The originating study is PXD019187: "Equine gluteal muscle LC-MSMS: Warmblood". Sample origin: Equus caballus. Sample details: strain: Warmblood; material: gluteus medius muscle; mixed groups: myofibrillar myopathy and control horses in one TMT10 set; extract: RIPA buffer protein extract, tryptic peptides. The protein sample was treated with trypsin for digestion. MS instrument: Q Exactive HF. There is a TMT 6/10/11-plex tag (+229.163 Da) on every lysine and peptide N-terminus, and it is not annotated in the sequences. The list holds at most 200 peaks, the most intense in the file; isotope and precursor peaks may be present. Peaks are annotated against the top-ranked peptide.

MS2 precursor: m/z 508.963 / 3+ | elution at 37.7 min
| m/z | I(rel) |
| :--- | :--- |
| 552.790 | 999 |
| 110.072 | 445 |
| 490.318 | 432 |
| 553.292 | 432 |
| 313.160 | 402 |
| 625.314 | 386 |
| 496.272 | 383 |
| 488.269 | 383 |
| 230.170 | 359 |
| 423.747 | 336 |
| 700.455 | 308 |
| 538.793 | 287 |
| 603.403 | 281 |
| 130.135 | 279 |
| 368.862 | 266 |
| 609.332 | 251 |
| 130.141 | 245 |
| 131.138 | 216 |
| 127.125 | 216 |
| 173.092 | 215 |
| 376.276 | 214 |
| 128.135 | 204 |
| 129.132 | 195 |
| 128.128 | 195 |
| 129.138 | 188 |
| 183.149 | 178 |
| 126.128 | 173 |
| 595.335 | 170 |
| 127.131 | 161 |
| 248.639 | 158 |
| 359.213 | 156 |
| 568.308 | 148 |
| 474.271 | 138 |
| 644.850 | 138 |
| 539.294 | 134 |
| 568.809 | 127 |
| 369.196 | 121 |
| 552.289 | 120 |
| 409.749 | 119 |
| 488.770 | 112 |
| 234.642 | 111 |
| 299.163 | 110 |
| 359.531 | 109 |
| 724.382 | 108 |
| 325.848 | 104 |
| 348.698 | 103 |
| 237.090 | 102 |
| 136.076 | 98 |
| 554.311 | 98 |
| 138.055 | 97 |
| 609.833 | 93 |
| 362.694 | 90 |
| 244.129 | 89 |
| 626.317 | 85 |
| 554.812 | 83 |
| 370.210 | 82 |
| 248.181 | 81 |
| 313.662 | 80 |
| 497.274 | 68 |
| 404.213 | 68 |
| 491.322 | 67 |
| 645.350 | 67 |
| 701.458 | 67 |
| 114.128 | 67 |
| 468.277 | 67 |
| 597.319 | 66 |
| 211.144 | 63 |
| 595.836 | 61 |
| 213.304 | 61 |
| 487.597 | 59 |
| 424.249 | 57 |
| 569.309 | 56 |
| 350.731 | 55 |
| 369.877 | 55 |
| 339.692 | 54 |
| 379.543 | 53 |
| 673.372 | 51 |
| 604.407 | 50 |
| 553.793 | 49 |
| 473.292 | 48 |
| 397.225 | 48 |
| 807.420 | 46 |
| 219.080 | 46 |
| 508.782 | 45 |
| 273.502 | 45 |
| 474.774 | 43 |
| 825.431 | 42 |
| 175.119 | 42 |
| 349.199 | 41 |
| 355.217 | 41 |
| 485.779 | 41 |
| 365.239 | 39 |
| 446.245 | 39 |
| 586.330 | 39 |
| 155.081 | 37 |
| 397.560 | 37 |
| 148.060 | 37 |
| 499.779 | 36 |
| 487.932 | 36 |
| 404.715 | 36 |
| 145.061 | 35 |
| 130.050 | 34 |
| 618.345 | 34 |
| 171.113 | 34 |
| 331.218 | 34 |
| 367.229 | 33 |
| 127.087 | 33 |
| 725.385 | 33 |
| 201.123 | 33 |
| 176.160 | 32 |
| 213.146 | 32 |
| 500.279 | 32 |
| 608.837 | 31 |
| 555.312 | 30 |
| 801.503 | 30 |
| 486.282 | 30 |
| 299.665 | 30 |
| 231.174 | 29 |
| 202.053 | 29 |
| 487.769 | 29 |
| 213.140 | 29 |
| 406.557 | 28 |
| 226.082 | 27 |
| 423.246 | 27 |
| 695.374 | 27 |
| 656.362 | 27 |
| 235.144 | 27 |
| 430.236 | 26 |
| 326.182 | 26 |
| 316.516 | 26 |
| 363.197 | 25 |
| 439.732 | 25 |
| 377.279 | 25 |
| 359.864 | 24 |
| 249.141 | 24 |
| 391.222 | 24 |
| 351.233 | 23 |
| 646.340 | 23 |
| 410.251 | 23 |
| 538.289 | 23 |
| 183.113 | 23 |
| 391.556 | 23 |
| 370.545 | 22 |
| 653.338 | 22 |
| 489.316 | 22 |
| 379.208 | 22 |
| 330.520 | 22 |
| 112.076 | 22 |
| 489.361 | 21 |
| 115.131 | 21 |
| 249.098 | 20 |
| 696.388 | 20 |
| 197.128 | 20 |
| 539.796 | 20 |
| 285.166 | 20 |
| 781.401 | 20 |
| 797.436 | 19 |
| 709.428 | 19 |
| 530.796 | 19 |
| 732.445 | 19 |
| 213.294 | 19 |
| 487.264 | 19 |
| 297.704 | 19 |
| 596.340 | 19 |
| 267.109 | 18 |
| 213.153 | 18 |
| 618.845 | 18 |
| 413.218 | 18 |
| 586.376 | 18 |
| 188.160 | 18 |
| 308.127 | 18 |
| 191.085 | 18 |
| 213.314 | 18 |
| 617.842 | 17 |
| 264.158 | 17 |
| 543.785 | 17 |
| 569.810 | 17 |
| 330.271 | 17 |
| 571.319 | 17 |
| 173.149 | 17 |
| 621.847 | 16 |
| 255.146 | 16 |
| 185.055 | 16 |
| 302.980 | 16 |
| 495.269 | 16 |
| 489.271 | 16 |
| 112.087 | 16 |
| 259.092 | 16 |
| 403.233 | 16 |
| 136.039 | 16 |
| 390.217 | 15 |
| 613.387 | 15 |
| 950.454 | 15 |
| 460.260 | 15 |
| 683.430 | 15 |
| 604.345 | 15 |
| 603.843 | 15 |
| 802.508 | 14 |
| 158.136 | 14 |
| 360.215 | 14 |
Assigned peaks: 376.276 is y1; 490.318 is y2; 603.403 is y3; 700.455 is y4; 350.731 is y4++; 801.503 is y5; 359.213 is b1; 496.272 is b2; 248.639 is b2++; 625.314 is b3; 313.160 is b3++; 724.382 is b4; 362.694 is b4++; 825.431 is b5; 413.218 is b5++; 473.292 is y2-NH3; 586.376 is y3-NH3; 683.430 is y4-NH3; 807.420 is b5-H2O; 404.213 is b5-H2O++; 331.218 is a1; 468.277 is a2; 597.319 is a3; 696.388 is a4; 797.436 is a5; 110.072 is imm(H); 230.170 is tag ion; 126.128 is tag reporter; 127.125 is tag reporter; 127.131 is tag reporter; 128.128 is tag reporter; 128.135 is tag reporter; 129.132 is tag reporter; 129.138 is tag reporter; 130.135 is tag reporter; 130.141 is tag reporter; 131.138 is tag reporter; 231.174 is tag ion M+1; 249.141 is b2++ M+1; 313.662 is b3++ M+1; 351.233 is y4++ M+1; 360.215 is b1 M+1; 363.197 is b4++ M+1; 377.279 is y1 M+1; 404.715 is b5-H2O++ M+1; 491.322 is y2 M+1; 497.274 is b2 M+1; 604.407 is y3 M+1; 626.317 is b3 M+1; 701.458 is y4 M+1; 725.385 is b4 M+1; 802.508 is y5 M+1
Rank 1: EHEVTPLNK
Reliability: 0.99
PTMs: only the fixed ones
Theoretical neutral mass: 1523.8713 Da
Intensity explained: 43%
From protein: Fibronectin type III and SPRY domain containing 2 (FSD2, F6X2R5)
Order not shown by the fragments: none